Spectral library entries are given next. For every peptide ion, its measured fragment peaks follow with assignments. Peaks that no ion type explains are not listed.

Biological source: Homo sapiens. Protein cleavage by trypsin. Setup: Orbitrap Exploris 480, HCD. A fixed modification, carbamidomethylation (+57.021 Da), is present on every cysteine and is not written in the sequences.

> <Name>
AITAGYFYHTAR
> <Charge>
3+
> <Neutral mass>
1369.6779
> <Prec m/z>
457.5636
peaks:
#1 (110.07 : 312) [Imm-H]
#2 (120.08 : 380) [Imm-F]
#3 (129.07 : 39) [internal-AG]
#4 (136.07 : 510) [Imm-Y]
#5 (145.10 : 260) [internal-TA-CO]
#6 (155.08 : 114) [internal-TA-H2O]
#7 (157.13 : 1000) [a2+]
#8 (158.09 : 49) [y1-NH3+]
#9 (173.09 : 148) [internal-TA]
#10 (175.12 : 267) [y1+]
#11 (185.13 : 332) [b2+]
#12 (230.11 : 99) [internal-TAG]
#13 (242.63 : 57) [y4++]
#14 (246.15 : 40) [y2+]
#15 (268.16 : 47) [b3-H2O+]
#16 (347.20 : 127) [y3+]
#17 (397.70 : 44) [y6++]
#18 (467.24 : 43) [y4-NH3+]
#19 (484.26 : 178) [y4+]
#20 (507.74 : 45) [y8++]
#21 (647.32 : 242) [y5+]
#22 (794.39 : 265) [y6+]
#23 (957.46 : 51) [y7+]
#24 (1014.47 : 182) [y8+]
//
Assignment confidence: 0.99

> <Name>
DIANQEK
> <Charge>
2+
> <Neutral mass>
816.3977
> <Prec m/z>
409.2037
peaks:
#1 (129.10 : 99) [y1-H2O+]
#2 (130.09 : 52) [y1-NH3+]
#3 (147.11 : 92) [y1+]
#4 (201.12 : 1000) [a2+]
#5 (229.12 : 89) [b2+]
#6 (258.11 : 31) [internal-QE]
#7 (258.14 : 58) [y2-H2O+]
#8 (276.15 : 53) [y2+]
#9 (314.14 : 58) [internal-ANQ]
#10 (372.15 : 27) [internal-NQE]
#11 (386.20 : 49) [y3-H2O+]
#12 (387.18 : 90) [y3-NH3+]
#13 (404.21 : 22) [y3+]
#14 (518.26 : 83) [y4+]
#15 (572.27 : 41) [y5-NH3+]
#16 (589.29 : 440) [y5+]
//
Assignment confidence: 0.98

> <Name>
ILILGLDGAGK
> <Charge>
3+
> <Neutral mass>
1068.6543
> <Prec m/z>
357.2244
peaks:
#1 (129.10 : 546) [y1-H2O+]
#2 (130.09 : 883) [y1-NH3+]
#3 (147.11 : 1000) [y1+]
#4 (199.18 : 761) [a2+]
#5 (204.13 : 67) [y2+]
#6 (227.17 : 173) [b2+]
#7 (258.14 : 63) [y3-NH3+]
#8 (309.17 : 52) [y7++]
#9 (365.71 : 256) [y8++]
#10 (422.25 : 238) [y9++]
#11 (478.79 : 114) [y10++]
#12 (599.32 : 66) [y7-H2O+]
#13 (617.33 : 211) [y7+]
#14 (712.40 : 98) [y8-H2O+]
#15 (730.41 : 317) [y8+]
#16 (825.48 : 43) [y9-H2O+]
#17 (843.49 : 206) [y9+]
//
Assignment confidence: 0.95

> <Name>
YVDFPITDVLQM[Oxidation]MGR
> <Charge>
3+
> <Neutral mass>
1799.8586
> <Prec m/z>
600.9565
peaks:
#1 (120.08 : 1000) [Imm-F]
#2 (136.07 : 575) [Imm-Y]
#3 (158.09 : 76) [y1-NH3+]
#4 (175.12 : 411) [y1+]
#5 (232.14 : 67) [y2+]
#6 (235.14 : 366) [a2+]
#7 (263.14 : 181) [b2+]
#8 (360.15 : 118) [b3-H2O+]
#9 (363.18 : 164) [y3+]
#10 (378.16 : 134) [b3+]
#11 (427.22 : 265) [internal-PITD]
#12 (446.21 : 153) [y4-CH4SO+]
#13 (497.23 : 164) [a4+]
#14 (510.22 : 167) [y4+]
#15 (525.23 : 121) [b4+]
#16 (574.27 : 327) [y5-CH4SO+]
#17 (622.28 : 123) [b5+]
#18 (638.27 : 333) [y5+]
#19 (687.36 : 306) [y6-CH4SO+]
#20 (751.35 : 202) [y6+]
#21 (951.43 : 86) [b8+]
#22 (1002.50 : 199) [y9-CH4SO+]
#23 (1066.49 : 192) [y9+]
//
Assignment confidence: 0.98

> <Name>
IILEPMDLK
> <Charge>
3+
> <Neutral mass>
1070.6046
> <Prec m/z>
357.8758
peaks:
#1 (129.10 : 1000) [y1-H2O+]
#2 (130.09 : 595) [y1-NH3+]
#3 (147.11 : 868) [y1+]
#4 (199.18 : 881) [a2+]
#5 (227.17 : 109) [b2+]
#6 (260.19 : 108) [y2+]
#7 (366.68 : 380) [y6++]
#8 (423.23 : 249) [y7++]
#9 (479.77 : 180) [y8++]
#10 (603.31 : 220) [y5+]
#11 (714.35 : 72) [y6-H2O+]
#12 (732.36 : 751) [y6+]
//
Assignment confidence: 0.90